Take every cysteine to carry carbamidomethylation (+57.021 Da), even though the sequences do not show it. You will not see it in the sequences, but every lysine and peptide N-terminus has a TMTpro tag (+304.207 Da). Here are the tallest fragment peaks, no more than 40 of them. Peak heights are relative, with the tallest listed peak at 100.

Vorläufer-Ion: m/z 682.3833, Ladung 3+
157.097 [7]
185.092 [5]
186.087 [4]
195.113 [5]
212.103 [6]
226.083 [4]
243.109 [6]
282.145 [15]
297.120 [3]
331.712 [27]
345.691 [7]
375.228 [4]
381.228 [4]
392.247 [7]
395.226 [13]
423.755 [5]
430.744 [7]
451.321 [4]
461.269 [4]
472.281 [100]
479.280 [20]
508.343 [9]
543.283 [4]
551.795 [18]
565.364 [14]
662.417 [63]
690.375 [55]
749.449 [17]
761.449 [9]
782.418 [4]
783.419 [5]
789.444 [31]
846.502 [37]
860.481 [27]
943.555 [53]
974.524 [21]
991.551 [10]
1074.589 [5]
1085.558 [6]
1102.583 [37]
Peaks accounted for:
ion	m/z
internal SP-CO	157.097
internal SP	185.092
internal AN	186.087
internal PP	195.113
internal PN	212.103
internal NQ	243.109
internal PPS	282.145
y4++	331.712
y5++	375.228
b1+	392.247
y6++	423.755
y1+	451.321
b2-H2O+	461.269
y7++	472.281
b2+	479.280
y2+	508.343
y3+	565.364
y4+	662.417
b4+	690.375
y5+	749.449
a5+	761.449
b5+	789.444
y6+	846.502
b6+	860.481
y7+	943.555
b7+	974.524
a8+	1074.589
b8-NH3+	1085.558
b8+	1102.583
Rank 1: SSPNVANQPPSPGGK - 99%
PTMs: only the fixed ones
Chemical formula: C76[13C]14H147N21[15N]4O28
Monoisotopic mass: 2044.1198 Da
Precursor mass error: +4.0 ppm
Intensity explained: 89%
Backbone bonds with an ion: 13 of 14
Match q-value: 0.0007
Protein: Afadin (Afdn, Q9QZQ1)
Location: 1172-1186
Organism: Mus musculus

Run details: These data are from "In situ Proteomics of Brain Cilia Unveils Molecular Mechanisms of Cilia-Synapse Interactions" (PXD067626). Organism: Mus musculus. For digestion, trypsin was used. MS/MS fragmentation: HCD.